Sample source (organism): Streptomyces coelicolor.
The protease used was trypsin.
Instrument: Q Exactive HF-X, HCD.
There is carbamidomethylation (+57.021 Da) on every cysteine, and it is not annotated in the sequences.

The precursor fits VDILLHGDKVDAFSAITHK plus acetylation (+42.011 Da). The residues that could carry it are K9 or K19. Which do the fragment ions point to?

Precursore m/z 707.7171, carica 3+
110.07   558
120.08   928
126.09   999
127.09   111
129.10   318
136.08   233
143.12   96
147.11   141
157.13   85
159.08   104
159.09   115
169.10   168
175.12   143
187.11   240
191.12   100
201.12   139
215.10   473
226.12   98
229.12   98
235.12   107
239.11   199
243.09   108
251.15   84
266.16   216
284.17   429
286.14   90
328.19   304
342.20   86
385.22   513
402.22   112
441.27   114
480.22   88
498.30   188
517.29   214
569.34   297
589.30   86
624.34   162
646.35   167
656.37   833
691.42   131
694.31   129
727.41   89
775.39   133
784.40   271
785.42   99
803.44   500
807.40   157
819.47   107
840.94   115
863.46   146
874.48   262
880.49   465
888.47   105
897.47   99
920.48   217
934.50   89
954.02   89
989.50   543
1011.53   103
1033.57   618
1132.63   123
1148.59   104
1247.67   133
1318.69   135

Site assignment: K9 (VDILLHGDK[+42.0106]VDAFSAITHK). The ion evidence from y_6+ at 656.37, y_9+ at 989.50 and b_9+ at 1033.57 matches a modified K9 and not a modification on K19.

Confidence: 0.99
Peaks accounted for: 147.11 y_1+ | 284.17 y_2+ | 385.22 y_3+ | 498.30 y_4+ | 569.34 y_5+ | 656.37 y_6+ | 803.44 y_7+ | 402.22 y_7++ | 874.48 y_8+ | 989.50 y_9+ | 784.40 y_14++ | 840.94 y_15++ | 897.47 y_16++ | 954.02 y_17++ | 1011.53 y_18++ | 215.10 b_2+ | 328.19 b_3+ | 441.27 b_4+ | 691.42 b_6+ | 863.46 b_8+ | 1033.57 b_9+ | 517.29 b_9++ | 1132.63 b_10+ | 1247.67 b_11+ | 624.34 b_11++ | 1318.69 b_12+ | 129.10 y_1-H2O+ | 266.16 y_2-H2O+ | 775.39 y_14-H2O++ | 888.47 y_16-H2O++ | 187.11 a_2+ | 159.08 int(SA) | 201.12 int(DI-CO) | 229.12 int(DI) | 239.11 int(TH) | 251.15 int(LH) | 286.14 int(DK[+42.0106]) | 342.20 int(DIL) | 480.22 int(HGDK[+42.0106]) | 110.07 imm H | 120.08 imm F | 126.09 imm K(ac)-NH3 | 143.12 imm K(ac)